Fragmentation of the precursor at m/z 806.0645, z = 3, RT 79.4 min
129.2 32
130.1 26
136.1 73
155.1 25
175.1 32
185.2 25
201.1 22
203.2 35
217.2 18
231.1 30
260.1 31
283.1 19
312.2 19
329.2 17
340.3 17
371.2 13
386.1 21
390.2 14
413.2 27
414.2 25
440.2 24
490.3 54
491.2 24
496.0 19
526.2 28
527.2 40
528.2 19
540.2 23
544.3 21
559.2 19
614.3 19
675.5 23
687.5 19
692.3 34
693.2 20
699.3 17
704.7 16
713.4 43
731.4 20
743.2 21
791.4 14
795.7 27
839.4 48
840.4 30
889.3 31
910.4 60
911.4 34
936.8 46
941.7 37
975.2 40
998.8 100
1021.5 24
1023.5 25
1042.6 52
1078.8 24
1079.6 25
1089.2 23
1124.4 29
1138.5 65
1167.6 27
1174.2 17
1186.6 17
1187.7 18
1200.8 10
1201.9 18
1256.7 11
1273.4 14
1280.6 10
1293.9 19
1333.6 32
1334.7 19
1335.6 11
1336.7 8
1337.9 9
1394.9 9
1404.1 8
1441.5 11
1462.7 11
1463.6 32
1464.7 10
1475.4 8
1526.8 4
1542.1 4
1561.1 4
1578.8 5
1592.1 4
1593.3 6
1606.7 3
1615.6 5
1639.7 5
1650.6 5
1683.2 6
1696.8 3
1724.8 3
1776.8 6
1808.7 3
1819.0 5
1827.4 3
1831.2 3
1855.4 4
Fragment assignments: [(136.1, "immonium Y"), (175.1, "y1"), (260.1, "b2"), (413.2, "b4-H2O"), (490.3, "y4"), (491.2, "y4 iso1"), (526.2, "b5-H2O"), (527.2, "b5-NH3"), (528.2, "b5-NH3 iso1"), (544.3, "b5"), (692.3, "y6"), (693.2, "y6 iso1"), (795.7, "y13++"), (839.4, "y7"), (840.4, "y7 iso1"), (910.4, "y8"), (911.4, "y8 iso1"), (936.8, "y16++"), (1023.5, "y9"), (1186.6, "y10"), (1333.6, "y11"), (1334.7, "y11 iso1"), (1462.7, "y12"), (1696.8, "a15"), (1724.8, "b15")]
Proposed peptide: QMGNIPANKEFYIAFSDFPAR
Reliability: confident, 99%
Runners-up: none in contention
Mods: none
Elemental formula: C111H162N28O31S
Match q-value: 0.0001
Measured neutral mass: 2415.172 Da
Order not fixed by the main ion series: Q1-M2, G3-I5, P6-N8, S16-D17, F18-A20

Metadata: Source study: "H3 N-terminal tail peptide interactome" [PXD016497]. Derived from Xenopus laevis. Sample conditions: material: egg extract; extract: biotinylated H3.3 N-terminal tail peptide pull-down, streptavidin beads. Enzymatic digestion was performed using trypsin. Fragmentation was carried out by HCD, with Orbitrap Fusion as the instrument. Fragment masses are of low resolution, good to about 0.5 m/z.